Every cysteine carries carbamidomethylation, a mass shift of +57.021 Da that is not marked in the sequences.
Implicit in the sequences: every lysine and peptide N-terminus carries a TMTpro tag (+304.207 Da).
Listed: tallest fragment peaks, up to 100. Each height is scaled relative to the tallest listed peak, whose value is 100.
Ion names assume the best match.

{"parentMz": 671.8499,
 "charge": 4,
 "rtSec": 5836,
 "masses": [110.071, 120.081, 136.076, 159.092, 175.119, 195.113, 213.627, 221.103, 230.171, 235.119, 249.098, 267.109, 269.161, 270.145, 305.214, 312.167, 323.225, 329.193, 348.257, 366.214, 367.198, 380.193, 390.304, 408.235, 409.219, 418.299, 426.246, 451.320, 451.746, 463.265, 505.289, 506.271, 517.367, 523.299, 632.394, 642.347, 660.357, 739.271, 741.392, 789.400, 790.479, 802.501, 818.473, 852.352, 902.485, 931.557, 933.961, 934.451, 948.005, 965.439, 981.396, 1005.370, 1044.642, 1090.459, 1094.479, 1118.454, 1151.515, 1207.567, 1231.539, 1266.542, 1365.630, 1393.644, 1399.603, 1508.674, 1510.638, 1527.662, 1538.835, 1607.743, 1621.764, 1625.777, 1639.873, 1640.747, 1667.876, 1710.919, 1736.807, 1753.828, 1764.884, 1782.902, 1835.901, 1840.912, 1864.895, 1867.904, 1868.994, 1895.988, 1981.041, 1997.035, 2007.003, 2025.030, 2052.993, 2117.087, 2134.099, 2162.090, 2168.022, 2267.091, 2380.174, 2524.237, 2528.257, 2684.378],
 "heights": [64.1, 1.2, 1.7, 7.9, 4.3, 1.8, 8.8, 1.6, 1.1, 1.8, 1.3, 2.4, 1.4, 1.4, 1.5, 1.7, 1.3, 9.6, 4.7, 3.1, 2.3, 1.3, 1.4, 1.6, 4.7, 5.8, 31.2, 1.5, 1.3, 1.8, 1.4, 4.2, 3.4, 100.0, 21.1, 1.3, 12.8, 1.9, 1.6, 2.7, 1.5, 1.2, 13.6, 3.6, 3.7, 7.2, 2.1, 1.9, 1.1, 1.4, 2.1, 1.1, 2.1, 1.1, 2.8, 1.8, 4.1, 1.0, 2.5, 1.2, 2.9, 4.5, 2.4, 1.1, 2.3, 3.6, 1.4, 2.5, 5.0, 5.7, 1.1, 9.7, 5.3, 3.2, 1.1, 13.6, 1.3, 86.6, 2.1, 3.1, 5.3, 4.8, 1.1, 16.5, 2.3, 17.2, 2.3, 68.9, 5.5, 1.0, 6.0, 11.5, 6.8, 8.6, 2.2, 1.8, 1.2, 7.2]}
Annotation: 175.119: y1, 329.193: y3, 426.246: y4, 213.627: y4++, 523.299: y5, 660.357: y6, 789.400: y7, 902.485: y8, 451.746: y8++, 1399.603: y12, 1527.662: y13, 1640.747: y14, 1753.828: y15, 933.961: y16++, 2052.993: y17, 2168.022: y18, 2267.091: y19, 418.299: b1, 517.367: b2, 632.394: b3, 818.473: b4, 931.557: b5, 1044.642: b6, 1667.876: b11, 1782.902: b12, 1895.988: b13, 2025.030: b14, 2162.090: b15, 312.167: y3-NH3, 408.235: y4-H2O, 409.219: y4-NH3, 506.271: y5-NH3, 1151.515: y10-NH3, 1510.638: y13-NH3, 1736.807: y15-NH3, 1764.884: b12-H2O, 2007.003: b14-H2O, 390.304: a1, 790.479: a4, 1639.873: a11, 1997.035: a14, 2134.099: a15, 2684.378: prec, 195.113: PP internal, 235.119: HP internal, 249.098: EH-H2O internal, 267.109: EH internal, 380.193: IEH internal, 110.071: imm. H, 159.092: imm. W, 305.214: cleaved tag
Call: LVDWIILQCAEDIEHPPPGR with a sodium ion in place of a proton (+21.982 Da) (unlocalised), fairly confident
Protein match: Transgelin-3 (Tagln3, P37805)

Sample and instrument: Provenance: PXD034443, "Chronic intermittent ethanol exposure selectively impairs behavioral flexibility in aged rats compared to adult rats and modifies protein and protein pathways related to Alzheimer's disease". The specimen is from Rattus norvegicus. Young adult (8 weeks) and aged (70 weeks) rats received ethanol or water by gavage every other day ten times, then were tested for spatial memory and behavioral flexibility. Hippocampal proteomes and phosphoproteomes were compared between ethanol- and water-treated rats within each age group using TMTpro multiplexing, with one plex per age group fractionated into many runs. Proteins were cut into peptides with trypsin. Measured on Q Exactive HF.